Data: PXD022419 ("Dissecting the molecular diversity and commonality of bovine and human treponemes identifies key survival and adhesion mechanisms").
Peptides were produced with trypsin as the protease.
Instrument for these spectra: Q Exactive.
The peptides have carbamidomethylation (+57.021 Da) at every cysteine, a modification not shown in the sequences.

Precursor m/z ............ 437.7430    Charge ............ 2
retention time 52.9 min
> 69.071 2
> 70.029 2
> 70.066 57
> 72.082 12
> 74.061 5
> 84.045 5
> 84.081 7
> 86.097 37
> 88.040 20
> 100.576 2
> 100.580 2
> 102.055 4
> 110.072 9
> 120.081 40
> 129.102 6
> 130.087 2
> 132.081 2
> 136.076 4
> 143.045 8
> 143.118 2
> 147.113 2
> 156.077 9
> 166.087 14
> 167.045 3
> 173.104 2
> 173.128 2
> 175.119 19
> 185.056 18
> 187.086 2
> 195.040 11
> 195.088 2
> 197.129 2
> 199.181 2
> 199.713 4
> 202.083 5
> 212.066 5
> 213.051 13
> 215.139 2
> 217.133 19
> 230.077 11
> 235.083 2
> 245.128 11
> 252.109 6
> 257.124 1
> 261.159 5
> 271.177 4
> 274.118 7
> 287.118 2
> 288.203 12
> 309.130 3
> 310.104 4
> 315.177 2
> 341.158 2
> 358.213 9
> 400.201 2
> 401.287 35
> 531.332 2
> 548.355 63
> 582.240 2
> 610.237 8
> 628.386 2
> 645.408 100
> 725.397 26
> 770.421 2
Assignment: DNPFLLR (confident)
Mods: none
Molecular formula: C40H63N11O11
Monoisotopic mass: 873.4709 Da
Matched intensity: 69%
Cleavages seen: 5 of 6
Observed mass: 873.471 Da
Residues whose order the peaks leave open: D1-N2
Marked peaks: {"175.119": "y1", "288.203": "y2", "401.287": "y3", "548.355": "y4", "645.408": "y5", "230.077": "b2", "271.177": "y2-NH3", "531.332": "y4-NH3", "628.386": "y5-NH3", "212.066": "b2-H2O", "213.051": "b2-NH3", "310.104": "b3-NH3", "88.040": "a1", "202.083": "a2", "217.133": "internal PF-CO", "245.128": "internal PF", "261.159": "internal FL", "358.213": "internal PFL", "70.066": "imm P", "86.097": "imm L/I", "120.081": "imm F"}